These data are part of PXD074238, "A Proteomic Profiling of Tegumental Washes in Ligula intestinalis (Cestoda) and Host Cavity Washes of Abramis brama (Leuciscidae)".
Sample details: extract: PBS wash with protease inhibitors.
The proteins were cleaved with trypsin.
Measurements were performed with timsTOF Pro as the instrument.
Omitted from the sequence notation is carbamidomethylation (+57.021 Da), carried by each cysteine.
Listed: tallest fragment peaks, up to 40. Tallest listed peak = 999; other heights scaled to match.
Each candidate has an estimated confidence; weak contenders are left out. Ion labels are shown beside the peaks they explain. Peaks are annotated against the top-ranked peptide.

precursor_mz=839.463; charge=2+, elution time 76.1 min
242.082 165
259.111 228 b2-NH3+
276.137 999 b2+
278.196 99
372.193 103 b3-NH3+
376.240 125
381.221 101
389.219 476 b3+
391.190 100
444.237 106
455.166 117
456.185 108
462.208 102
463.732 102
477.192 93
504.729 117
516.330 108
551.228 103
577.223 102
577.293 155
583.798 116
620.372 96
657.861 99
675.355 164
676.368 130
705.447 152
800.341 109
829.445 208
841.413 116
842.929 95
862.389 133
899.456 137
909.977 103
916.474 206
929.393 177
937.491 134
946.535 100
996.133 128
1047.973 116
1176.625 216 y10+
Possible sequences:
* FQILNDEIFAILNK: low
Neutral mass: 1676.911 Da